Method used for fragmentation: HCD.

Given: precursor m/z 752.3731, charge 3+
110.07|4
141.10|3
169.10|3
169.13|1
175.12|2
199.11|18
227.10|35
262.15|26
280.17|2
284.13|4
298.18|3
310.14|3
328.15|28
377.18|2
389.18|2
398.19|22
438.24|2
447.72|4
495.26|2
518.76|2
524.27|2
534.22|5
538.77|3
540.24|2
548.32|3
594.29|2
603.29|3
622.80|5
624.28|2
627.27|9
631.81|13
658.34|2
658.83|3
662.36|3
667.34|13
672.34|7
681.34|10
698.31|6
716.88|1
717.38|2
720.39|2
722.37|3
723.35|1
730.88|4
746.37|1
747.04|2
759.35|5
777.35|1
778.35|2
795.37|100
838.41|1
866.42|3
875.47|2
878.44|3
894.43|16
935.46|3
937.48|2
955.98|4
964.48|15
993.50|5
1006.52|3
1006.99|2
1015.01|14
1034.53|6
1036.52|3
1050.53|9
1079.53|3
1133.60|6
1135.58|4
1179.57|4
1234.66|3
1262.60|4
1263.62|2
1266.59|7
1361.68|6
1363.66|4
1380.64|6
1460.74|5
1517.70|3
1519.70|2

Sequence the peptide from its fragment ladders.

The precursor at m/z 752.3731 with charge 3+ has a neutral mass of 2254.097 Da.

Here is the y series, read from the C-terminus and starting from water plus a proton (19.018):
y1 175.12: +156.10 = R
y2 262.15: +87.03 = S
y3 377.18: +115.03 = D
y4 540.24: +163.06 = Y
y5 627.27: +87.03 = S
y6 698.31: +71.04 = A
y7 795.37: +97.06 = P
y8 894.43: +99.06 = V
y9 993.50: +99.07 = V
y10 1050.53: +57.03 = G
y11 1179.57: +129.04 = E
y12 1266.59: +87.02 = S
y13 1380.64: +114.05 = N
y14 1517.70: +137.06 = H
From the final y ion to the full peptide (MH+): 737.40 = a gap, left open

Here is the b series, read from the N-terminus and starting from a proton (1.007):
b2 227.10: +226.09 = possibly E + P
b3 328.15: +101.05 = T
b5 524.27: +196.12 = possibly P + V
b? 875.47: +351.20 = a gap, left open
b? 1262.60: +387.13 = a gap, left open
b? 1361.68: +99.08 = V
b? 1460.74: +99.06 = V

Joining the ladders at b 524.27 and y 1517.70: 214.14 = possibly L/I + T

Reading, N- to C-terminus: {226.09}T{196.12}{214.14}HNSEGVVPASYDSR (unresolved stretches are given as masses).

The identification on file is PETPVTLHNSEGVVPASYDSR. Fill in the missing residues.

226.09: PE, 226.095 by calculation
196.12: PV, 196.121 by calculation
214.14: TL, 214.132 by calculation
Calculated mass 2254.087 Da; observed 2254.097 Da.

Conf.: very high
Labelled peaks: [(110.07, "imm(H)"), (141.10, "int. PA-CO"), (169.10, "int. PA"), (175.12, "y1"), (199.11, "a2"), (227.10, "b2"), (262.15, "y2"), (280.17, "int. TPV-H2O"), (298.18, "int. TPV"), (310.14, "b3-H2O"), (328.15, "b3"), (377.18, "y3"), (389.18, "y7-H2O++"), (398.19, "y7++"), (438.24, "b8++"), (447.72, "y8++"), (495.26, "b9++"), (524.27, "b5"), (534.22, "int. PASYD"), (538.77, "b10++"), (540.24, "y4"), (548.32, "int. PVTLH"), (594.29, "b11-H2O++"), (603.29, "b11++"), (622.80, "b12-H2O++"), (627.27, "y5"), (631.81, "b12++"), (662.36, "int. PVTLHN"), (672.34, "b13-H2O++"), (681.34, "b13++"), (698.31, "y6"), (720.39, "b7-H2O"), (730.88, "b14++"), (746.37, "parent-H2O+++"), (759.35, "y14++"), (778.35, "y7-NH3"), (795.37, "y7"), (866.42, "y16++"), (875.47, "b8"), (894.43, "y8"), (964.48, "y18++"), (993.50, "y9"), (1015.01, "y19++"), (1050.53, "y10"), (1079.53, "y20++"), (1179.57, "y11"), (1262.60, "b12"), (1266.59, "y12"), (1361.68, "b13"), (1380.64, "y13"), (1460.74, "b14"), (1517.70, "y14")]